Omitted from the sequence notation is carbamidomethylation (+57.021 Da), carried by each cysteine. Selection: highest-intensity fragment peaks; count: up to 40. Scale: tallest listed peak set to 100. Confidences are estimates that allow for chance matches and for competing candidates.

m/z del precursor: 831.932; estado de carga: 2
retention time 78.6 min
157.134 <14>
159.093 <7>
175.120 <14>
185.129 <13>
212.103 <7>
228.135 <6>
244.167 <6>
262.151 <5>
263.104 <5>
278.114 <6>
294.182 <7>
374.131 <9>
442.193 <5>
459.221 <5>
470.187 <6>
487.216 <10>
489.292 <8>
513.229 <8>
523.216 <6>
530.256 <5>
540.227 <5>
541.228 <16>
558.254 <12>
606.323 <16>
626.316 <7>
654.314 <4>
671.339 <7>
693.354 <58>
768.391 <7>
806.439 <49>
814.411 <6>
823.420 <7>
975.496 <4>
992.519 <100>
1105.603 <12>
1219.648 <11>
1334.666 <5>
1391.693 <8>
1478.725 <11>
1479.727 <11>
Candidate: IASGDNIWISGTSVSR
Confidence: 0.90
Intensity explained: 80%; Residues whose order the peaks leave open: I1-A2, G11-V14
Peaks accounted for:
- y(9)+, 992.52
- y(7)+, 693.35
- y(8)+, 806.44
- b(6)-NH3+, 541.23
- y(6)+, 606.32
- y(1)+, 175.12
- a(2)+, 157.13
- b(2)+, 185.13
- y(10)+, 1105.60
- b(6)+, 558.25
- y(11)+, 1219.65
- y(14)+ iso1, 1479.73
- y(14)+, 1478.73
- SGDN internal, 374.13
- y(13)+, 1391.69
- b(7)+, 671.34
- immonium W, 159.09
- parent-NH3++, 823.42
- NI internal, 228.14
- a(3)+, 244.17
- a(6)+, 530.26
- y(2)+, 262.15
- y(12)+, 1334.67
- y(9)-NH3+, 975.50
- b(7)-NH3+, 654.31

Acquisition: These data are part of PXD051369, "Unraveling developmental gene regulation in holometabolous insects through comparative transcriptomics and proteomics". The sample originates from Bombyx mori. The sample: material: whole animal; time: pupa, day 3 post-pupation; stage: pupa. Protein digestion was performed with trypsin. MS/MS on Orbitrap Exploris 480, fragmentation by HCD.